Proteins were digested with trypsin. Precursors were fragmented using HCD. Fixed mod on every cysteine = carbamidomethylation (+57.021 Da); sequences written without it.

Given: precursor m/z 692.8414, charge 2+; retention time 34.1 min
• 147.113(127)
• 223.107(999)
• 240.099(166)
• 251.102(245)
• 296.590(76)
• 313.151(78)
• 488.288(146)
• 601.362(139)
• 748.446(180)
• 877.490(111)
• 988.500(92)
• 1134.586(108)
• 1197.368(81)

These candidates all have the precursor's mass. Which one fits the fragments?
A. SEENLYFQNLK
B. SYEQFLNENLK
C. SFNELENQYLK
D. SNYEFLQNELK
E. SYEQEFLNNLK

The peptide is SYEQEFLNNLK (E).

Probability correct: 0.99
Peaks accounted for: {"223.11": "a2", "251.10": "b2", "748.45": "y6", "488.29": "y4", "601.36": "y5", "147.11": "y1", "877.49": "y7", "1134.59": "y9", "988.50": "y8-NH3"}